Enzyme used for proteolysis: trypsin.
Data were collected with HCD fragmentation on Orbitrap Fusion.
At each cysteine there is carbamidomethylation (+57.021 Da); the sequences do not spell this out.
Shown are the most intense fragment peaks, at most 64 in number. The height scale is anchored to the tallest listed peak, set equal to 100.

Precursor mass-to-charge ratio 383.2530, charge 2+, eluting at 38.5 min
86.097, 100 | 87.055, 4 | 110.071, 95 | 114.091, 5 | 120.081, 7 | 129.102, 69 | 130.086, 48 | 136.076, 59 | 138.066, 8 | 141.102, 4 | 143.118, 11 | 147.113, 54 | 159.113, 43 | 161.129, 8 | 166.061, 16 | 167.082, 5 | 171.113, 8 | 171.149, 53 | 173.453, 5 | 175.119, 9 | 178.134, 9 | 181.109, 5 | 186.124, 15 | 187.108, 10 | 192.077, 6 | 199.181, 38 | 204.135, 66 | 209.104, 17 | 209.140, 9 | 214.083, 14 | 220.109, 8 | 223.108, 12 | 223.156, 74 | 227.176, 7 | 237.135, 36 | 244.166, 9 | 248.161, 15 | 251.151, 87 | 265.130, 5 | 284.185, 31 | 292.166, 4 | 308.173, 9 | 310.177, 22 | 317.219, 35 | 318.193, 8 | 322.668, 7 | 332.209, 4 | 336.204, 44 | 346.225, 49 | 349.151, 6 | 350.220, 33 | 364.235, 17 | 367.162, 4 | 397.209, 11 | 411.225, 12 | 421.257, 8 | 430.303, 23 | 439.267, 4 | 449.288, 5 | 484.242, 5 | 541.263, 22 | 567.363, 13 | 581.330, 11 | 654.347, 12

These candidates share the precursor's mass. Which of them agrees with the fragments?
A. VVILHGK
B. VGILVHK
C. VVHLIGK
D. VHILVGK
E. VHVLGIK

Option C. Matched b and y ions stand at 4 for A, 1 for B, 8 for C, 4 for D and 6 for E.

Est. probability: 99%
Assigned peaks:
86.097: Imm-L/I
110.071: Imm-H
129.102: y1-H2O
130.086: y1-NH3
143.118: int(IG-CO)
147.113: y1
171.113: int(IG)
171.149: a2
186.124: y2-H2O
187.108: y2-NH3
204.135: y2
209.140: int(VH-CO)
223.156: int(HL-CO)
237.135: int(VH)
251.151: int(HL)
284.185: y5++
317.219: y3
318.193: b3-H2O
336.204: b3
350.220: int(VHL)
364.235: int(HLI)
421.257: int(HLIG)
430.303: y4
449.288: b4
567.363: y5
Likely co-fragmented peptide: ILGSSYK, 2+, precursor 384.22. Ions: b2 227.176, y2 310.177, y3 397.209, y4 484.242, y5 541.263, y6 654.347